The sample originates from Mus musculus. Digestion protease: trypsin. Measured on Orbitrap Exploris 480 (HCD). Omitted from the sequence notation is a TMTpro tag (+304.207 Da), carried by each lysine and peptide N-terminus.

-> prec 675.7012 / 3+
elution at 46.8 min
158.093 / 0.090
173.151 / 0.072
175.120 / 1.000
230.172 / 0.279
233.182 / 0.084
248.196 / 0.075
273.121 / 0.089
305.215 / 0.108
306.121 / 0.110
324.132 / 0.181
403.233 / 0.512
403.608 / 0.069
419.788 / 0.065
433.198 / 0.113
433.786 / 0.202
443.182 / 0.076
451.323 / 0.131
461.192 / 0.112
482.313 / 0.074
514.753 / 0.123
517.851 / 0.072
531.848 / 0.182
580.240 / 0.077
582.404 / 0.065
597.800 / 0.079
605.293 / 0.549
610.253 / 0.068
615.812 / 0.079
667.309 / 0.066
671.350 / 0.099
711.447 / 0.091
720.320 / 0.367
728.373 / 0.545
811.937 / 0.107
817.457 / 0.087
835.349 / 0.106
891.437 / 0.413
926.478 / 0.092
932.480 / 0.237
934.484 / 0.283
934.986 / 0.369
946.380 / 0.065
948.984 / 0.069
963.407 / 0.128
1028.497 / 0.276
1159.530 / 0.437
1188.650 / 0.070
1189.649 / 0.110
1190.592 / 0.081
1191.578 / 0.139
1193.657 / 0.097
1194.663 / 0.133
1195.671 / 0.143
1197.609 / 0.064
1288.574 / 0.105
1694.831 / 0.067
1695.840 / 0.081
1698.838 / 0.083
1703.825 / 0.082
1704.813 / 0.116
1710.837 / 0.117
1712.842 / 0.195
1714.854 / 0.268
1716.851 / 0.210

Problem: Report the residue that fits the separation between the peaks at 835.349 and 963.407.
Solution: The step is 128.058; glutamine (Q) has residue mass 128.059 and matches it.

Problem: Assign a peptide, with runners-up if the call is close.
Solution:
1. KEPVQDDSDLDR	near certain, 99%

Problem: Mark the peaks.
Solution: 175.12 = y1 | 605.29 = y5 | 403.23 = y3 | 1159.53 = y10 | 720.32 = y6 | 433.79 = b2²⁺ | 531.85 = b4²⁺ | 963.41 = y8 | 305.22 = intact tag | 811.94 = b9²⁺ | 835.35 = y7 | 1288.57 = y11 | 158.09 = y1-NH3 | 273.12 = y2-NH3 | 482.31 = b3²⁺ | 946.38 = y8-NH3